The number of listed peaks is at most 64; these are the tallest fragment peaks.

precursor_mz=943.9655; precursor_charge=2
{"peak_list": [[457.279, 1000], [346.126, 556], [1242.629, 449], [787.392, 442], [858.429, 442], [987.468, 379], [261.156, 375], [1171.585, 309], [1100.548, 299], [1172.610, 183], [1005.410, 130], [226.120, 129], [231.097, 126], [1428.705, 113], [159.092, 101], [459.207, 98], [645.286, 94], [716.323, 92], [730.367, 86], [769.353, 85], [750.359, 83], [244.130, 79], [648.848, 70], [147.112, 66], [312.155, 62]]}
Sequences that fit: {"TEDLWAALEAGSGEPVNK": "very strong, 99%"}
Modifications: none | Elemental formula: C82H127N21O30 | Calculated monoisotopic mass: 1885.9058 Da | Precursor error: +5.7 ppm | Explained intensity: 89% | Bond coverage: 13 of 17 | Measured neutral mass: 1885.916 Da | Stretches of unproven order: T1-E2, S12-E14, P15-V16
Fragment annotation: y1 (147.112), imm W (159.092), b2 (231.097), y2-17 (244.130), y2 (261.156), b3 (346.126), y4 (457.279), b4 (459.207), b5 (645.286), b6 (716.323), y7 (730.367), b7-18 (769.353), y8 (787.392), y9 (858.429), y10 (987.468), y11 (1100.548), y12 (1171.585), y13 (1242.629), y14 (1428.705)

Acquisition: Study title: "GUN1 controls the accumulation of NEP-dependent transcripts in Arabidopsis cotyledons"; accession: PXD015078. Material from Arabidopsis thaliana was analysed. Recorded for this sample: strain: Col-0; genotype: wild type; material: seedlings (cotyledons); treatment: none (no lincomycin); time: 6 days after sowing; extract: soluble protein fraction. The proteins had been digested by trypsin. MS instrument: Q Exactive.